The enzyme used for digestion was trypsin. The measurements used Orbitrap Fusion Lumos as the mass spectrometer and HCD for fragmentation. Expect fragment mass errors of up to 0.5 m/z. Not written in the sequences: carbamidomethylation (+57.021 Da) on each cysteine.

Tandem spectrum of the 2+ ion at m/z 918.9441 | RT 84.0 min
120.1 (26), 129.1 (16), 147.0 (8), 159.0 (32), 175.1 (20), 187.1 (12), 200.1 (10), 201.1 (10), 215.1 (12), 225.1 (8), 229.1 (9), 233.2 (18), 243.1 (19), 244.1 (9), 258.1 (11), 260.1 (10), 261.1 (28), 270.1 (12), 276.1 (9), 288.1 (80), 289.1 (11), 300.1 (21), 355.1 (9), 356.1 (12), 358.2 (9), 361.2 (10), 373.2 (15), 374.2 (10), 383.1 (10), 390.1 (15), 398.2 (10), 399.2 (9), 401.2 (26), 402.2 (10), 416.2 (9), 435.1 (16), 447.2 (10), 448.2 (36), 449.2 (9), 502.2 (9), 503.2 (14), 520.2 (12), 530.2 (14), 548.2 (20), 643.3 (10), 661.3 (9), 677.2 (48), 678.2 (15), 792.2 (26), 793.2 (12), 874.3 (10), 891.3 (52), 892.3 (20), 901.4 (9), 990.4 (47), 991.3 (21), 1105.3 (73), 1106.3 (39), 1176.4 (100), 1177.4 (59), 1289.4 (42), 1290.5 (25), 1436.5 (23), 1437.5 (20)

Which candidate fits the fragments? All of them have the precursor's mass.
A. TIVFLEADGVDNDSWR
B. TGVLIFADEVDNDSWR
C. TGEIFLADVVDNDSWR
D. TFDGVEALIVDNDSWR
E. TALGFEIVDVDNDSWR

It is C, TGEIFLADVVDNDSWR. b and y ions matched in the spectrum: 7 for A, 8 for B, 16 for C, 8 for D and 7 for E.

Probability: 0.99
Assigned peaks: 120.1 immonium F, 175.1 y1, 260.1 a3, 270.1 b3-H2O, 288.1 b3, 361.2 y2, 373.2 a4, 383.1 b4-H2O, 401.2 b4, 402.2 b4 isotope, 448.2 y3, 449.2 y3 isotope, 520.2 a5, 530.2 b5-H2O, 548.2 b5, 643.3 b6-H2O, 661.3 b6, 677.2 y5, 678.2 y5 isotope, 792.2 y6, 793.2 y6 isotope, 874.3 y7-NH3, 891.3 y7, 892.3 y7 isotope, 990.4 y8, 991.3 y8 isotope, 1105.3 y9, 1106.3 y9 isotope, 1176.4 y10, 1177.4 y10 isotope, 1289.4 y11, 1290.5 y11 isotope, 1436.5 y12, 1437.5 y12 isotope